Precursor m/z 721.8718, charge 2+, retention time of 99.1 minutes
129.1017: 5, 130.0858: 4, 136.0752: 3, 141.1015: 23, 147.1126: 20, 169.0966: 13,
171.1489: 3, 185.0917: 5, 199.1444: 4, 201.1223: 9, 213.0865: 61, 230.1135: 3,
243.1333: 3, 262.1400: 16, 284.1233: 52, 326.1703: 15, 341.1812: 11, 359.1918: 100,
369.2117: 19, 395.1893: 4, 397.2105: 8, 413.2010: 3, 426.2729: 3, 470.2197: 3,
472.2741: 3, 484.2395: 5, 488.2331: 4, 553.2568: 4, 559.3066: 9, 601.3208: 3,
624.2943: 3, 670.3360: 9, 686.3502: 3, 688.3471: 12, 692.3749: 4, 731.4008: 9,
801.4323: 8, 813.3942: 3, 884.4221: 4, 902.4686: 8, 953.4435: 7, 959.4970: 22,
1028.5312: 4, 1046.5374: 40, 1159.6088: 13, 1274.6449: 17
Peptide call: APDLSGTLESIPDK
Certainty: firm
Bonds covered: 13 of 13
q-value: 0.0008
Observed mass: 1441.729 Da
Peptide ends: one end was not made by the enzyme
Order taken from the database: none
Fragment annotation:
129.1017: 5 [y1-H2O], 130.0858: 4 [y1-NH3], 136.0752: 3 [?], 141.1015: 23 [a2], 147.1126: 20 [y1], 169.0966: 13 [b2],
171.1489: 3 [?], 185.0917: 5 [int(PD-CO)], 199.1444: 4 [?], 201.1223: 9 [int(LS)], 213.0865: 61 [int(PD)], 230.1135: 3 [?],
243.1333: 3 [int(LE)], 262.1400: 16 [y2], 284.1233: 52 [b3], 326.1703: 15 [int(PDL)], 341.1812: 11 [y3-H2O], 359.1918: 100 [y3],
369.2117: 19 [a4], 395.1893: 4 [?], 397.2105: 8 [b4], 413.2010: 3 [int(PDLS)], 426.2729: 3 [?], 470.2197: 3 [int(PDLSG)],
472.2741: 3 [y4], 484.2395: 5 [b5], 488.2331: 4 [?], 553.2568: 4 [?], 559.3066: 9 [y5], 601.3208: 3 [?],
624.2943: 3 [b7-H2O], 670.3360: 9 [y6-H2O], 686.3502: 3 [y13^2], 688.3471: 12 [y6], 692.3749: 4 [?], 731.4008: 9 [?],
801.4323: 8 [y7], 813.3942: 3 [?], 884.4221: 4 [b9], 902.4686: 8 [y8], 953.4435: 7 [b10-H2O], 959.4970: 22 [y9],
1028.5312: 4 [y10-H2O], 1046.5374: 40 [y10], 1159.6088: 13 [y11], 1274.6449: 17 [y12]

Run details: enzyme=trypsin. Note that the instrument was Q Exactive Plus.